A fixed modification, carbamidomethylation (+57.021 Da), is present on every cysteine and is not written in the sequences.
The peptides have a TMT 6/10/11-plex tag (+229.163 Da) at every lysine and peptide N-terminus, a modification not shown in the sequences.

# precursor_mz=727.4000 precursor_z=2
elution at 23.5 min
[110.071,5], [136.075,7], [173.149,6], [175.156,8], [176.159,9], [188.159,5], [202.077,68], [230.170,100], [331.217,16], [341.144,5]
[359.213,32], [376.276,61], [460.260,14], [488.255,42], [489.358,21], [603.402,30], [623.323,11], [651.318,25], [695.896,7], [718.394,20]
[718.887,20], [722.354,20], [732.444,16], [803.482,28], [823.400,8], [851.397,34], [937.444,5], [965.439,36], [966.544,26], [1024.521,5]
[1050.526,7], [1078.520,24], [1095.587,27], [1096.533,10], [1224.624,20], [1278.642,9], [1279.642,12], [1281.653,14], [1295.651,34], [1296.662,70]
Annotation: 230.170 cleaved tag, 376.276 y1, 488.255 b2, 965.439 b6, 851.397 b5, 359.213 b1, 603.402 y3, 803.482 y5, 1095.587 y7, 966.544 y6, 651.318 b3, 1078.520 b7, 489.358 y2, 718.887 prec-NH3++, 722.354 b4, 718.394 prec-H2O++, 732.444 y4, 331.217 a1, 460.260 a2, 623.323 a3, 823.400 a5, 136.075 Y immonium, 1050.526 a7, 937.444 a6
Proposed peptide: EEYAENLK
Reliability: 99%
Chemical formula: C59[13C]8H106N12[15N]2O21
Calculated monoisotopic mass: 1452.7866 Da
Mass error: -0.8 ppm
Residues the ladder does not order: none

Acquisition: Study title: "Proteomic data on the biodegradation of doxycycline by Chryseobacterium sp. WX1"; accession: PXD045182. The sample analysed here came from Chryseobacterium sp. P567. Sample details: strain: WX1; material: cells; time: 24 h; medium: doxycycline degradation medium. The protease here was trypsin. The peptide ions were fragmented by HCD; the mass spectrometer was Orbitrap Exploris 480.